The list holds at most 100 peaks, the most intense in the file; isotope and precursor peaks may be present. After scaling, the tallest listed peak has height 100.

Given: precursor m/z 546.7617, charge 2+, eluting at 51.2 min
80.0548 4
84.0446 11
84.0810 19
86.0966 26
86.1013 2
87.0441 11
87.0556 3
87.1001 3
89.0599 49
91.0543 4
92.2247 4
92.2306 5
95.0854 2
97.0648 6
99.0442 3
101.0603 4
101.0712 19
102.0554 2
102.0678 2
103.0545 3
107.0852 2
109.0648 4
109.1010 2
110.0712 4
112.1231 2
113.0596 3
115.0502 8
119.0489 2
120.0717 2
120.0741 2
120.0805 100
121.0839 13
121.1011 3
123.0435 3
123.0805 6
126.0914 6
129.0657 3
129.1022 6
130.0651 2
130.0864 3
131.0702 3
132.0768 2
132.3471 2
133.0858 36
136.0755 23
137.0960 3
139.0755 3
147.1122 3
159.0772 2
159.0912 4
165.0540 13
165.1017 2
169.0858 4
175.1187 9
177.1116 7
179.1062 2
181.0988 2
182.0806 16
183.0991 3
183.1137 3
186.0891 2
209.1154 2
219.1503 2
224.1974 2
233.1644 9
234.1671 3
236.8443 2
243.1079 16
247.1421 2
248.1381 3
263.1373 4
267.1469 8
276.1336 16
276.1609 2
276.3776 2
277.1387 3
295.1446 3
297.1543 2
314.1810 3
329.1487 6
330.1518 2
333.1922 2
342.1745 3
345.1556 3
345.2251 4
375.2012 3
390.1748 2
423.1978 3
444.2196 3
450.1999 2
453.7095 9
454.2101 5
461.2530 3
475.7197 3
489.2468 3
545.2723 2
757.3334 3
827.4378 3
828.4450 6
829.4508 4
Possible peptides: {"GGQVFQFFY": "medium, 70%"}
Fragment assignments:
ion	m/z
imm. Q-NH3	84.0446
a2	87.0556
imm. Q	101.0712
b2	115.0502
imm. F	120.0805
imm. F M+1	121.0839
imm. Y	136.0755
y1	182.0806
b3	243.1079
a4	314.1810
y2	329.1487
y2 M+1	330.1518
b4	342.1745
internal QVF	375.2012
a5	461.2530
b5	489.2468

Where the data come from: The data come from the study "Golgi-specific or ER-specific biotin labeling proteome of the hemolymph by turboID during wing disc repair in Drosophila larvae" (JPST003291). organism=Drosophila melanogaster. Recorded for this sample: material: larval hemolymph; genotype: fat body Mgat2-V5-TurboID (Golgi-targeted); treatment: wing disc ablation. Proteolytic enzyme: trypsin. The peptide ions were fragmented by HCD; the mass spectrometer was Q Exactive.